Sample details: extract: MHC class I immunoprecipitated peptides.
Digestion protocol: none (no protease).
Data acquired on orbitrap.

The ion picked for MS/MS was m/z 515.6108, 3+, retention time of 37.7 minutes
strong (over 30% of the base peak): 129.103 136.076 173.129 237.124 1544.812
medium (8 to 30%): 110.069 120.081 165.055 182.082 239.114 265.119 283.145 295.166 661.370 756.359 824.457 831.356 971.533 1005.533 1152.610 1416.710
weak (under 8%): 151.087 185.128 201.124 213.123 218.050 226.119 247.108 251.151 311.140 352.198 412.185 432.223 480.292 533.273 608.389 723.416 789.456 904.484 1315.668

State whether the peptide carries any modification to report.
No modifications to list.

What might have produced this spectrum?
KTYFTDKKTHLY
Reliability: confident

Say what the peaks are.
y1 = 182.082, y2 = 295.166, y3 = 432.223, y4 = 533.273, y5 = 661.370, y6 = 789.456, y7 = 904.484, y8 = 1005.533, y9 = 1152.610, y10 = 1315.668, y11 = 1416.710, b6 = 756.359, b2-NH3 = 213.123, parent = 1544.812, THL internal = 352.198, TYF internal = 412.185, KTHL internal = 480.292, immonium H = 110.069, immonium F = 120.081, immonium Y = 136.076

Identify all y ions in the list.
y1, y2, y3, y4, y5, y6, y7, y8, y9, y10 and y11.

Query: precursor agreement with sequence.
Taking 515.6084 as the calculated m/z, the error equals +4.6 ppm.